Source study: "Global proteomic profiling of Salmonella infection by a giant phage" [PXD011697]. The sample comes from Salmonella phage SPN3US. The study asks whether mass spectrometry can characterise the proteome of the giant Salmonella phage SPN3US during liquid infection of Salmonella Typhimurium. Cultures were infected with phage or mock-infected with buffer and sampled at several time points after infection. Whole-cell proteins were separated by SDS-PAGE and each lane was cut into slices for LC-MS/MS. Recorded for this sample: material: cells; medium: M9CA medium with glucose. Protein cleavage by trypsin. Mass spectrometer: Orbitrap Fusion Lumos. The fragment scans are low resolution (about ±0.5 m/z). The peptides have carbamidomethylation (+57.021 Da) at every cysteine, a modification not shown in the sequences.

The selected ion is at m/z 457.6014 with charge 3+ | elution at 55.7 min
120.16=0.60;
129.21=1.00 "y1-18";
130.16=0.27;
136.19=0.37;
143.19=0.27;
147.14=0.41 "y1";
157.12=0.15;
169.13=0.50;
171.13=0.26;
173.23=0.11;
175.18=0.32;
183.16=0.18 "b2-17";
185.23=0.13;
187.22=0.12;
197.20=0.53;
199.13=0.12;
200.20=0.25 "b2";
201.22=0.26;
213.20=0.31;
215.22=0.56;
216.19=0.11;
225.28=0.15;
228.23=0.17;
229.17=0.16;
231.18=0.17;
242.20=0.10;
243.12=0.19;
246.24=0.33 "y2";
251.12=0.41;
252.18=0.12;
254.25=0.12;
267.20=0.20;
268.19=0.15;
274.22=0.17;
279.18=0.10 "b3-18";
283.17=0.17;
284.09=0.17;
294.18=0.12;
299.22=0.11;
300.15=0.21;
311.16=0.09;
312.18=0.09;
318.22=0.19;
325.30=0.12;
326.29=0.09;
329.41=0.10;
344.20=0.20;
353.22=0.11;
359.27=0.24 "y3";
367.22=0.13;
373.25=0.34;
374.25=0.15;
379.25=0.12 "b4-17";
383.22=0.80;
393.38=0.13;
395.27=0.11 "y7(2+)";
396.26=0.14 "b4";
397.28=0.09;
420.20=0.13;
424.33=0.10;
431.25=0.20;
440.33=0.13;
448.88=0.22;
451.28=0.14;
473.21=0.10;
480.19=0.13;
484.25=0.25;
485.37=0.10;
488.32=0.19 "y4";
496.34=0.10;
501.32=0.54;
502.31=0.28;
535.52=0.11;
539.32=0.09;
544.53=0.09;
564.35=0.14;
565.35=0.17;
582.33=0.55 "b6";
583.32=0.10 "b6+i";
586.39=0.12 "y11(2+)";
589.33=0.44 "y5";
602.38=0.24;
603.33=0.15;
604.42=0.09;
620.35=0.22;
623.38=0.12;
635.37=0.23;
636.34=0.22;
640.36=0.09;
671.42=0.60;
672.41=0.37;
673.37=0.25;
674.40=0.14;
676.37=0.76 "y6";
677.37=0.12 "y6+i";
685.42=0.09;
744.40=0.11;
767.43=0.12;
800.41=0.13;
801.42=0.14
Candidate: AKPVADLSTEIVK (secure)
Modifications: none; Monoisotopic mass: 1369.7817 Da; Share of listed intensity explained: 23%; Backbone bonds with an ion: 9 of 12; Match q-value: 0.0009; Protein match: Putative virion structural protein 5 (SPN3US_0051, G5DEE4); Neutral mass: 1369.782 Da; Stretches of unproven order: A1-K2, P3-V4, A5-D6